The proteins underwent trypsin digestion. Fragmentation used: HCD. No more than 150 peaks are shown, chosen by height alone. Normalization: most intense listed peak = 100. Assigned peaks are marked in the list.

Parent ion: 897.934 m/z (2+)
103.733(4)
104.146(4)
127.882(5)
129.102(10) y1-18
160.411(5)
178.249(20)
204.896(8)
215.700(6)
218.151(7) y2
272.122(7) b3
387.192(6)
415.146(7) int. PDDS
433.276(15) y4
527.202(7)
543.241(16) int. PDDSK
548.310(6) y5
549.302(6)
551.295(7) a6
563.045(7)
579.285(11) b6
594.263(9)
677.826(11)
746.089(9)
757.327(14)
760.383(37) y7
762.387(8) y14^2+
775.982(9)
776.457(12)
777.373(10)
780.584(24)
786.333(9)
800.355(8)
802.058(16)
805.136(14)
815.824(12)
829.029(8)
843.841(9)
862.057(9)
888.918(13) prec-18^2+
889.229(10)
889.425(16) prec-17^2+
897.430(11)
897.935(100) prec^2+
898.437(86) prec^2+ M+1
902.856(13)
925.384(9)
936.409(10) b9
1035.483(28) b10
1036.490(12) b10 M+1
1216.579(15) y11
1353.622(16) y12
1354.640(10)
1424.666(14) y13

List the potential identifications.
SPSVAHNENVPDDSKAK
P(correct): 99%

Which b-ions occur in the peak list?
b3, b6, b9 and b10.

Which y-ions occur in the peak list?
y2, y4, y5, y7, y11, y12, y13 and y14.

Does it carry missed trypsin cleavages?
Yes, 1: after K15.